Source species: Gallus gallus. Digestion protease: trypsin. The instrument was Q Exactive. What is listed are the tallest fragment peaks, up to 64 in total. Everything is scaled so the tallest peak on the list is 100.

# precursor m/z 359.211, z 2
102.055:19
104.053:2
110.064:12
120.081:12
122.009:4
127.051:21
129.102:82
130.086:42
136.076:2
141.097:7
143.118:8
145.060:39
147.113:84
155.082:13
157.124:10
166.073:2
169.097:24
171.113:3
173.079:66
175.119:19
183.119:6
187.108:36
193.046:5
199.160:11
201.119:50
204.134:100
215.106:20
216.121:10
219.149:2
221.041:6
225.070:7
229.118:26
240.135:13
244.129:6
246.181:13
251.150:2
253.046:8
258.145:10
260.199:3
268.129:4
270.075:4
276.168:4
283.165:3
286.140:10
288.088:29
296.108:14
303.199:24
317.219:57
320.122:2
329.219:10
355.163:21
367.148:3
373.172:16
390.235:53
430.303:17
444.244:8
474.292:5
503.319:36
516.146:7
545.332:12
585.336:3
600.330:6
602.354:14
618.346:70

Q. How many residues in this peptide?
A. 7 residues.

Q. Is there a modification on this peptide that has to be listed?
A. No modification to report.

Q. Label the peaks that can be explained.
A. y(1) +K at 147.113, y(2) +V at 246.181, y(4) +SG at 390.235, y(5) +I at 503.319, y(6) +D at 618.346, y(1)-H2O at 129.102, y(1)-NH3 at 130.086, y(6)-H2O at 600.330, a(2) at 187.108, ISG-H2O internal at 240.135, SGV internal at 244.129, ISG internal at 258.145, DISG internal at 373.172

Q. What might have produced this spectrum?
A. VDISGVK
Confidence in the match: 99%